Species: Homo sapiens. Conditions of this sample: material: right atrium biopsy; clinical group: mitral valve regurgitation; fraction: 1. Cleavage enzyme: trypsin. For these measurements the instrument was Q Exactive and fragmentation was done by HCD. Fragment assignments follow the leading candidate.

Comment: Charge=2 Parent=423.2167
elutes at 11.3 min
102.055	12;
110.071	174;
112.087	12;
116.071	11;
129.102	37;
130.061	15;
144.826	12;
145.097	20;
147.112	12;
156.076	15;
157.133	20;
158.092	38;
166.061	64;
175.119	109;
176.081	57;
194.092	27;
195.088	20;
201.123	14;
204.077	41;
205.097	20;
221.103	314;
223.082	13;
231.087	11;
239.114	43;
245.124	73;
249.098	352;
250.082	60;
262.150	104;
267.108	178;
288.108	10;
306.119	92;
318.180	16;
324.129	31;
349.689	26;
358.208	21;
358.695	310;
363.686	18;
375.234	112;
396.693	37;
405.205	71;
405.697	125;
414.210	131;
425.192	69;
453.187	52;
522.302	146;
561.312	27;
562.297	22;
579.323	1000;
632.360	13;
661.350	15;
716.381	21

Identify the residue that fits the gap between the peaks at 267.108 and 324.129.
The spacing comes out at 57.021. That corresponds to glycine (G), residue mass 57.021.

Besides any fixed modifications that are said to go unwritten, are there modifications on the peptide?
No reportable modification.

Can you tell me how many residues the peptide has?
Peptide length = 7 residues.

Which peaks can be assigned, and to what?
175.119 is y1+, 262.150 is y2+, 375.234 is y3+, 522.302 is y4+, 579.323 is y5+, 716.381 is y6+, 358.695 is y6++, 267.108 is b2+, 324.129 is b3+, 158.092 is y1-NH3+, 245.124 is y2-NH3+, 358.208 is y3-NH3+, 561.312 is y5-H2O+, 562.297 is y5-NH3+, 349.689 is y6-H2O++, 249.098 is b2-H2O+, 306.119 is b3-H2O+, 453.187 is b4-H2O+, 102.055 is a1+, 239.114 is a2+, 414.210 is precursor-H2O++, 195.088 is int HG, 201.123 is int IS, 205.097 is int GF, 318.180 is int GFI, 110.071 is imm(H), 112.087 is imm(R-NH3)

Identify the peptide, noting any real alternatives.
#1 EHGFISR, probability 99%

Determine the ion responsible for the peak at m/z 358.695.
The signal at m/z 358.695 corresponds to y6++, namely the last 6 residues (HGFISR), charge 2+.